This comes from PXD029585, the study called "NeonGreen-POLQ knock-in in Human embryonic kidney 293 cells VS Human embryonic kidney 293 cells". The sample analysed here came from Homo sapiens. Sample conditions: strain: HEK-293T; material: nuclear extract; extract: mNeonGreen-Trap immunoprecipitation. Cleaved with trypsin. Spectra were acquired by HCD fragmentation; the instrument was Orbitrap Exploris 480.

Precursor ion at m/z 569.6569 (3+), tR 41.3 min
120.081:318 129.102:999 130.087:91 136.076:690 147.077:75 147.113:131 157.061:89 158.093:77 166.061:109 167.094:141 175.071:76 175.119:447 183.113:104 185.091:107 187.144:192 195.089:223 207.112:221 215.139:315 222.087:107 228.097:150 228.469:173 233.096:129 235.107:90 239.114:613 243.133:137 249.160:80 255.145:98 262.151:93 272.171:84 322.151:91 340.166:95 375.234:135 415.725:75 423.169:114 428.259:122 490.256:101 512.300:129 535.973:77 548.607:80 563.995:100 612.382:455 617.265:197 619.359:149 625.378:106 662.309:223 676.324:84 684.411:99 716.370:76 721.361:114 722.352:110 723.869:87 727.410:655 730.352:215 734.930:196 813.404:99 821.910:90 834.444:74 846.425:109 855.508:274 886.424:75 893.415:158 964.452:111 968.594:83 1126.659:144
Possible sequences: {"THTIQGTIKDGGILPR": "near certain"}
PTMs: none; Chemical formula: C74H127N23O23; Calculated mass: 1705.9475 Da; Precursor mass error: +0.8 ppm; Protein's organism: Homo sapiens; Precursor neutral mass: 1705.949 Da
Peak assignments:
120.081 318 ?
129.102 999 ?
130.087 91 ?
136.076 690 ?
147.077 75 ?
147.113 131 ?
157.061 89 ?
158.093 77 y1-NH3
166.061 109 ?
167.094 141 ?
175.071 76 ?
175.119 447 y1
183.113 104 ?
185.091 107 ?
187.144 192 ?
195.089 223 ?
207.112 221 ?
215.139 315 ?
222.087 107 ?
228.097 150 ?
228.469 173 ?
233.096 129 ?
235.107 90 ?
239.114 613 b2
243.133 137 ?
249.160 80 ?
255.145 98 y2-NH3
262.151 93 ?
272.171 84 y2
322.151 91 b3-H2O
340.166 95 b3
375.234 135 ?
415.725 75 ?
423.169 114 ?
428.259 122 y8 2+
490.256 101 ?
512.300 129 ?
535.973 77 y15 3+
548.607 80 ?
563.995 100 ?
612.382 455 y6
617.265 197 ?
619.359 149 y12-NH3 2+
625.378 106 ?
662.309 223 ?
676.324 84 ?
684.411 99 y13 2+
716.370 76 ?
721.361 114 b7-H2O
722.352 110 b7-NH3
723.869 87 ?
727.410 655 y7
730.352 215 ?
734.930 196 y14 2+
813.404 99 ?
821.910 90 ?
834.444 74 b8-H2O
846.425 109 ?
855.508 274 y8
886.424 75 ?
893.415 158 ?
964.452 111 ?
968.594 83 y9
1126.659 144 y11